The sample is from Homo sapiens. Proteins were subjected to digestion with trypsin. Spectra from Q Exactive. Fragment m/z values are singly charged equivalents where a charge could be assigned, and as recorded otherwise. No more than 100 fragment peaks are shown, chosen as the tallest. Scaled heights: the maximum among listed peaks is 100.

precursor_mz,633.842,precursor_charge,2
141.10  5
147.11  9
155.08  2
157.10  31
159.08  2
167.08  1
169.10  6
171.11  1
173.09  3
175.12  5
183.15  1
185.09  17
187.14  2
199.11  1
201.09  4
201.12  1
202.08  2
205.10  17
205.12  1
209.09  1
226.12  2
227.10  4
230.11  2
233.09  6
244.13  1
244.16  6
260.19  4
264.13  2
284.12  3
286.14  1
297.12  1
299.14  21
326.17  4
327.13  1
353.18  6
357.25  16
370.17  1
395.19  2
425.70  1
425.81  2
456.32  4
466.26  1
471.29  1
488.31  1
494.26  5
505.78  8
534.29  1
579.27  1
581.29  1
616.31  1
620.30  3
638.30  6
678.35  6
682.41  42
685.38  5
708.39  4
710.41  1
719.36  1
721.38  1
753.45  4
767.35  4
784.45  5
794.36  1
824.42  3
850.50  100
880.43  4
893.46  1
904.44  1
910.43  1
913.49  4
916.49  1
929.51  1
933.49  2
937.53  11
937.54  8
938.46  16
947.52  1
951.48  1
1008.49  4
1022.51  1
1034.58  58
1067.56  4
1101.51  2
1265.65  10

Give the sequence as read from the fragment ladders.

Precursor (2+) at m/z 633.842: neutral mass 1265.669 Da.

The y ions, taken from the C-terminus, build up from water plus a proton (19.018):
y1 147.11: +128.09 = K
y2 260.19: +113.08 = L/I
y3 357.25: +97.06 = P
y4 456.32: +99.07 = V
y6 682.41: +226.09 = a gap that fits E + P (order open)
y7 753.45: +71.04 = A
y8 850.50: +97.05 = P
y9 937.54: +87.04 = S
y10 1034.58: +97.04 = P
What is left from the last y ion to MH+: 232.10 = a gap that fits M + T (order open)

b series, read from the N-terminus, starting from a proton (1.007):
b2 233.09: +232.08 = a gap that fits M + T (order open)
b 910.43: +677.34 = unidentified residues
MH+ - H2O - last b ion: 338.24 = unidentified residues

Together the steps give [gap 232.08]PSPA[gap 226.09]VPLK, with each open stretch written as its mass. Each L may be isoleucine.

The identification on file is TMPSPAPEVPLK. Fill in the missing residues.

232.08 Da is TM, whose residues add up to 232.088.
226.09 Da is PE, whose residues add up to 226.095.
Whole peptide: calculated 1265.669 Da, measured 1265.669.

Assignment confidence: 0.99
Fragment matches:
147.11 → y(1)
260.19 → y(2)
357.25 → y(3)
456.32 → y(4)
682.41 → y(6)
753.45 → y(7)
850.50 → y(8)
937.54 → y(9)
1034.58 → y(10)
233.09 → b(2)
910.43 → b(9)
205.10 → a(2)
141.10 → int. PA-CO
157.10 → int. PS-CO
167.08 → int. PS-H2O
169.10 → int. PA
185.09 → int. PS
199.11 → int. PE-CO
209.09 → int. PE-H2O
227.10 → int. PE
326.17 → int. PEV
353.18 → int. PSPA
395.19 → int. PAPE
494.26 → int. PAPEV
579.27 → int. PSPAPE